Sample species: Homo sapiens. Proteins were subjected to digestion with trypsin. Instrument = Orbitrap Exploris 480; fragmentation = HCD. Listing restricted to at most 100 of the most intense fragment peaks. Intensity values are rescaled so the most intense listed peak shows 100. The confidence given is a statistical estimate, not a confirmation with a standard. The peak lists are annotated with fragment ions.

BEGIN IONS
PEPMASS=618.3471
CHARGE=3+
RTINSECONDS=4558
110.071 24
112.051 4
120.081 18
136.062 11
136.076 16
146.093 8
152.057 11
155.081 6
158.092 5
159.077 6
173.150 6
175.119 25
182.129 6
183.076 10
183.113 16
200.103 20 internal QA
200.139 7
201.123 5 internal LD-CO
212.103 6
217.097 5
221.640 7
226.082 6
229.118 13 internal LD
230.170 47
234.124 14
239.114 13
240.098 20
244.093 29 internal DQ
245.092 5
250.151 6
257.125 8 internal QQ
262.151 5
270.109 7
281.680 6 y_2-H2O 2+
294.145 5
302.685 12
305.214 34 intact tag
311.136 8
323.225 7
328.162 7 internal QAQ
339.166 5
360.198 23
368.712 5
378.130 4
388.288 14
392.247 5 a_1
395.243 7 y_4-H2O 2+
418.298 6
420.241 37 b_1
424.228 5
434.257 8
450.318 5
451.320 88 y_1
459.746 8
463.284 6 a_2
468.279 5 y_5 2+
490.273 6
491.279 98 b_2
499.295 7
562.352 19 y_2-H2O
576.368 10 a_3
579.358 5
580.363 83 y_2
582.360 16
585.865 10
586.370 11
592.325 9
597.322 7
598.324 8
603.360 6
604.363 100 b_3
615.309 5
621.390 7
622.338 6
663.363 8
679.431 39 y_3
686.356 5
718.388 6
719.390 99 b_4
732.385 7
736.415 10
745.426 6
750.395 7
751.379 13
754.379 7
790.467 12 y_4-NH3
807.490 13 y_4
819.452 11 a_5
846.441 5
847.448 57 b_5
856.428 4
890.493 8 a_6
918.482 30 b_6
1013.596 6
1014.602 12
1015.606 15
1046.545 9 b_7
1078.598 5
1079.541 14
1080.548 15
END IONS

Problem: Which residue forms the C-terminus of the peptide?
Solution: K = lysine.

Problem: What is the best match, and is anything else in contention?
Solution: [+304.2071]-DALDQAQQVEK[+304.2071]
Confidence: 99%

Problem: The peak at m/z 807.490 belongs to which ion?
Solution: m/z 807.490 is labelled y_4, which refers to the last 4 residues (QVEK), charge 1+.

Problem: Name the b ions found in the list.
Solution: b1, b2, b3, b4, b5, b6 and b7.

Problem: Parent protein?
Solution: CAP-Gly domain-containing linker protein 2 (CLIP2, Q9UDT6), residues 999 to 1009.